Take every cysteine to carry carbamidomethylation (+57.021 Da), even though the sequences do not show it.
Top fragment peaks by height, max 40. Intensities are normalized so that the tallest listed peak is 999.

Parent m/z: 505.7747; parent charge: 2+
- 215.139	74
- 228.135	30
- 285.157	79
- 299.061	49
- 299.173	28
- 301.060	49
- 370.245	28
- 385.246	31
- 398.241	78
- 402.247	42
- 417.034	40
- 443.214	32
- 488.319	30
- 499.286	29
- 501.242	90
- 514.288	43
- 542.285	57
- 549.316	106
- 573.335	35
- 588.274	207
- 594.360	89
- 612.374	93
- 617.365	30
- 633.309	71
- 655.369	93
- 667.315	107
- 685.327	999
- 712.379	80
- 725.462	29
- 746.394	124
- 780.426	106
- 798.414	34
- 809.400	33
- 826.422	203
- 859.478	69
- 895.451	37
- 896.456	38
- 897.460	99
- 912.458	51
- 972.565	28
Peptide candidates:
1. LANYFLNR (99%)
PTMs: none; Calculated monoisotopic mass: 1009.5345 Da; Precursor error: +0.3 ppm; Matched intensity: 17%; Bond coverage: 5 of 7; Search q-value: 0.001
Marked peaks: 402.247 y3 | 549.316 y4 | 712.379 y5 | 826.422 y6 | 897.460 y7 | 299.173 b3 | 809.400 y6-NH3

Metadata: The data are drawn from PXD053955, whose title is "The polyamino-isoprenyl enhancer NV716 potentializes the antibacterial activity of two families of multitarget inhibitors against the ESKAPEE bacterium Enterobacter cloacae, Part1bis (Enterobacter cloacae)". The analysed material came from Enterobacter cloacae. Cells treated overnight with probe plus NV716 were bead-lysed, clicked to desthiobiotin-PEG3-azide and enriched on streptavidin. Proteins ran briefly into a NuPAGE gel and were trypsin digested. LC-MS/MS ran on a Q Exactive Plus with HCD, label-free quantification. Proteolysis: trypsin. What were the spectra measured on? Q Exactive Plus. Fragment m/z values are singly charged equivalents where a charge could be assigned, and as recorded otherwise.